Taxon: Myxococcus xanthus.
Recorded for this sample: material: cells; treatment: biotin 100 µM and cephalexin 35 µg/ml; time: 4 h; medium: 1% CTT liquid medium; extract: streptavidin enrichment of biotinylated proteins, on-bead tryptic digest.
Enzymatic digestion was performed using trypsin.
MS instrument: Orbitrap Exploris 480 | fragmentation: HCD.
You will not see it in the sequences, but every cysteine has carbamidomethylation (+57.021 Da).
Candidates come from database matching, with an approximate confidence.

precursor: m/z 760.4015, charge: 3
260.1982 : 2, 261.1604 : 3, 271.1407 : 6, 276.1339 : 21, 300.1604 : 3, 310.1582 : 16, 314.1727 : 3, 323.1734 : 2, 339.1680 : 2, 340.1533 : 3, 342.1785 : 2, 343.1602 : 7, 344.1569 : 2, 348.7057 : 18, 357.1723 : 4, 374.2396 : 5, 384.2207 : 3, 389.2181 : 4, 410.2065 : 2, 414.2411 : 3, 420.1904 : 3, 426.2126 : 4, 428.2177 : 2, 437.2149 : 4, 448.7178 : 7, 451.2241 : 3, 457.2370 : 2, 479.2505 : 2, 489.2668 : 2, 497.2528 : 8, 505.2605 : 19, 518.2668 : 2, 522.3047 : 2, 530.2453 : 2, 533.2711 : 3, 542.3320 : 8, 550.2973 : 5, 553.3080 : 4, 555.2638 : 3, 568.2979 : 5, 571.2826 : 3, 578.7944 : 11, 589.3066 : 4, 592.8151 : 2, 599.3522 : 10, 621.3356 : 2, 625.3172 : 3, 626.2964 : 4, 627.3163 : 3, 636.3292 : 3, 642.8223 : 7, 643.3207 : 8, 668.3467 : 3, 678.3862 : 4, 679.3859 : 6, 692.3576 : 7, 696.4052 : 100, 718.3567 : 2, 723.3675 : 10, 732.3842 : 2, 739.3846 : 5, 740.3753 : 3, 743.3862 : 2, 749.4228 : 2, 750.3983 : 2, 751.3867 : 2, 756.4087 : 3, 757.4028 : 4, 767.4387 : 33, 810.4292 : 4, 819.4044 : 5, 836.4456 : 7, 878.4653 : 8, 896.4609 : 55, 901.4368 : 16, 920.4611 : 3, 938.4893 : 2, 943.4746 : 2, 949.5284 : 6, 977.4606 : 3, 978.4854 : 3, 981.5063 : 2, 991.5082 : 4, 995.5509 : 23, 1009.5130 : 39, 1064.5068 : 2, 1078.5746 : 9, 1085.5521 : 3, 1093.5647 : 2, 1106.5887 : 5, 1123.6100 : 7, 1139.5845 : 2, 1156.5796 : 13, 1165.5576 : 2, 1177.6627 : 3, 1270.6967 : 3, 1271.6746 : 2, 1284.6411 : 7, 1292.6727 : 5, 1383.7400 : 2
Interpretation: AQAAK[Biotin]AELFQVEAPGPANLK (low)
Neutral mass: 2278.183 Da
Explained peaks: y2 = 260.20, int(LF) = 261.16, b3 = 271.14, int(FQ) = 276.13, int(AEL) = 314.17, int(APGP) = 323.17, b4 = 342.18, y7++ = 348.71, y3 = 374.24, y8++ = 384.22, int(LFQ) = 389.22, int(PGPAN) = 437.21, b7++ = 448.72, int(AAK[Biotin]) = 497.25, b8++ = 505.26, y5 = 542.33, int(PGPANL) = 550.30, y11-H2O++ = 553.31, b9++ = 578.79, y6 = 599.35, int(AK[Biotin]AE) = 626.30, b10++ = 642.82, b10++ isotope = 643.32, int(K[Biotin]AEL) = 668.35, y7-NH3 = 679.39, b11++ = 692.36, y7 = 696.41, y8 = 767.44, y9-H2O = 878.47, b8-H2O = 991.51, y10 = 995.55, b8 = 1009.51, y11-NH3 = 1106.59, y11 = 1123.61, b9 = 1156.58, b10 = 1284.64